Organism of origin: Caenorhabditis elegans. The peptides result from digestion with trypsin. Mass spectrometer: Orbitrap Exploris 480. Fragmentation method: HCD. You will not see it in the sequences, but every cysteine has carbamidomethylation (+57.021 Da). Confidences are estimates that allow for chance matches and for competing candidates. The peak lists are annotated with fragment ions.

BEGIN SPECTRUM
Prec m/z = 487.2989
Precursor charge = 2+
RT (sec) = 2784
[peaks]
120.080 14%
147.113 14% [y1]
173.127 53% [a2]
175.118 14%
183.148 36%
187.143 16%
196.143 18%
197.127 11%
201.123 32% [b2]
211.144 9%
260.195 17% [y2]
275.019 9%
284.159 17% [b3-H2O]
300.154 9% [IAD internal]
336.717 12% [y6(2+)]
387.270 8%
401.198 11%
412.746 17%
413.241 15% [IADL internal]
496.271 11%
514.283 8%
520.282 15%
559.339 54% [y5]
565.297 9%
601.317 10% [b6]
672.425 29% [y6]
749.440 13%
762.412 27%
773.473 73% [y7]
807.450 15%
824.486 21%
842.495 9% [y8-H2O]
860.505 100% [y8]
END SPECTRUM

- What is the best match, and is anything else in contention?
  ISTIADLIK (prob. 99%)

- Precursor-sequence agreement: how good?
  Calculated m/z: 487.3001; error: -2.4 ppm.

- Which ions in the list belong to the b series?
  b2 and b6.